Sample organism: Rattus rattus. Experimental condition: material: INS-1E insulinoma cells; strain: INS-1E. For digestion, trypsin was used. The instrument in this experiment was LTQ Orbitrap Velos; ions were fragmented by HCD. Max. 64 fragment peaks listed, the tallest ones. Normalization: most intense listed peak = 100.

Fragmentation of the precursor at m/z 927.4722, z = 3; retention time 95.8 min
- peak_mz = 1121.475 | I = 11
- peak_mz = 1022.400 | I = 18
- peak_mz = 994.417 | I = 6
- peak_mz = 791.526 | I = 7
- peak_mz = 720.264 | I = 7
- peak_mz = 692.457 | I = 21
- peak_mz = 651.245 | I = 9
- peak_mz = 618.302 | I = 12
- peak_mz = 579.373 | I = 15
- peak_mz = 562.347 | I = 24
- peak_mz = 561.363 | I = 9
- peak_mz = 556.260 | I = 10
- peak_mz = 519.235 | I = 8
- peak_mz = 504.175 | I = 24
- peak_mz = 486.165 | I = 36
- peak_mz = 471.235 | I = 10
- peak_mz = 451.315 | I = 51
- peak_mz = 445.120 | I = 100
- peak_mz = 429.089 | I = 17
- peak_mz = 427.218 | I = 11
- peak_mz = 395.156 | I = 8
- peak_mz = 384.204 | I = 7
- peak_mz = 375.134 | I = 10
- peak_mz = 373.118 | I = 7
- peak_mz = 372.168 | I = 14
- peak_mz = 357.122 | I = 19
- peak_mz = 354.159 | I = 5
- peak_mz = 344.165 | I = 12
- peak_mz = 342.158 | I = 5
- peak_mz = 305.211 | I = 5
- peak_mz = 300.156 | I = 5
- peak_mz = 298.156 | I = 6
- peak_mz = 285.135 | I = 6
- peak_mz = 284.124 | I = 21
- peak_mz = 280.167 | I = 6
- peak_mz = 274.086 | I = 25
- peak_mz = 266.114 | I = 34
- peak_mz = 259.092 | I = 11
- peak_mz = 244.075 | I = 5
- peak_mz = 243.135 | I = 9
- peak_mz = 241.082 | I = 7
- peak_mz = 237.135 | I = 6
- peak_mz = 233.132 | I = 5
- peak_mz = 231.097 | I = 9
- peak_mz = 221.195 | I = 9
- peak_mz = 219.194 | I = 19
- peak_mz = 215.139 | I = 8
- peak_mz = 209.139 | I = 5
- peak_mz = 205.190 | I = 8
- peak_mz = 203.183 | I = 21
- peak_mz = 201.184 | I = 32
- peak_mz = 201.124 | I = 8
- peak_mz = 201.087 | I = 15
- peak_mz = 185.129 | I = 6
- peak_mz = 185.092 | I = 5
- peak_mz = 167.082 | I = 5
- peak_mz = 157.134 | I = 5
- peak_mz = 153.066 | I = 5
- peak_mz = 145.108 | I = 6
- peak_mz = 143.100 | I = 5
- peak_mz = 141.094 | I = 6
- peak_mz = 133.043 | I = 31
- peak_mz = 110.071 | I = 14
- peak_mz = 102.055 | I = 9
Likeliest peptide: [+42.0106]-AC[+57.0215]TEFSFHVPSLEELAEVLQK[+304.2054]
Match probability: 99%
Also possible: n/a
Mods: acetylation on the N-terminus, carbamidomethylation on C2 and an iTRAQ 8-plex tag on K21
Molecular formula: C118[13C]7H194N29[15N]O39S
Calculated monoisotopic mass: 2779.4045 Da
Error: -3.5 ppm
Explained intensity: 48%
Bond coverage: 10 of 20
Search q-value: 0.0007
Peak assignments: 451.32 -> y(1) +K[+304.2054]; 579.37 -> y(2) +Q; 692.46 -> y(3) +L; 791.53 -> y(4) +V; 274.09 -> b(2) +[+42.0106]-AC[+57.0215]; 375.13 -> b(3) +T; 504.18 -> b(4) +E; 651.25 -> b(5) +F; 1022.40 -> b(8) +SFH; 1121.48 -> b(9) +V; 561.36 -> y(2)-18; 562.35 -> y(2)-17; 357.12 -> b(3)-18; 486.17 -> b(4)-18; 720.26 -> b(6)-18; 994.42 -> a(8); 300.16 -> int. AEV; 354.16 -> int. SFH-18; 372.17 -> int. SFH; 384.20 -> int. FHV; 427.22 -> int. PSLE; 471.24 -> int. SFHV; 519.24 -> int. FSFH; 556.26 -> int. PSLEE; 102.06 -> imm. E; 110.07 -> imm. H; 133.04 -> imm. C(cam); 305.21 -> intact tag